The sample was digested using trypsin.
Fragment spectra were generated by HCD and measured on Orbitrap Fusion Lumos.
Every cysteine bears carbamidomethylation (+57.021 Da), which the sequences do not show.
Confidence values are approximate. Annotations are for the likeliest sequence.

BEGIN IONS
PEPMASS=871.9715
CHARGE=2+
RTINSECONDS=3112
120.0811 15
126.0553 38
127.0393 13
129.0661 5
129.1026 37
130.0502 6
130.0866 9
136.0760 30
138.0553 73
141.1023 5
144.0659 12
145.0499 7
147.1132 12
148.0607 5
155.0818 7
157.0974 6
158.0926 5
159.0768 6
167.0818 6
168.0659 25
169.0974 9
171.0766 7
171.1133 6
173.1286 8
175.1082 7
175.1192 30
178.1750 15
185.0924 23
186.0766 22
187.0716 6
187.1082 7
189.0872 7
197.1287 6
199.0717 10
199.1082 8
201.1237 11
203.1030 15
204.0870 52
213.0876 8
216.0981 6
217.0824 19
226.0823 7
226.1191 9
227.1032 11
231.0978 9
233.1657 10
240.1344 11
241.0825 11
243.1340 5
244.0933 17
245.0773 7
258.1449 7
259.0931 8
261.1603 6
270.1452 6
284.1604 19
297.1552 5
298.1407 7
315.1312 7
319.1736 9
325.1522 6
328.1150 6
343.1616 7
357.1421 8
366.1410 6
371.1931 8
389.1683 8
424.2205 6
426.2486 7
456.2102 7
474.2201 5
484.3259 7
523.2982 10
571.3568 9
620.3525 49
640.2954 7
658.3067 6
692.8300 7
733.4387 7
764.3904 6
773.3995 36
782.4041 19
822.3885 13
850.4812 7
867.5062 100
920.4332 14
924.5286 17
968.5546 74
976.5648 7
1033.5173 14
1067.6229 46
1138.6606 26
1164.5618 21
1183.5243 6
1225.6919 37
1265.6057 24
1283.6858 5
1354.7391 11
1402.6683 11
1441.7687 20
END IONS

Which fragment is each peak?
y1 +R 175.1192
y4 +PVL 484.3259
y5 +S 571.3568
y8 +PAQ 867.5062
y9 +T 968.5546
y10 +V 1067.6229
y11 +A 1138.6606
y12 +S 1225.6919
y13 +E 1354.7391
y14 +S 1441.7687
b2 +TT 203.1030
y1-NH3 158.0926
y8-NH3 850.4812
b2-H2O 185.0924
b3-H2O 284.1604
b4-H2O 371.1931
b7-H2O 658.3067
a2 175.1082
internal SAV-H2O 240.1344
internal SAV 258.1449
internal TPA 270.1452
internal PAQ 297.1552

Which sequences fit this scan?
TTVSESAVTPAQSPVLR - high

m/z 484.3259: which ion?
m/z 484.3259: y4, the last 4 residues (PVLR), charge 1+.

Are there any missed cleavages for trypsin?
Zero missed sites.

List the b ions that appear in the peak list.
b2.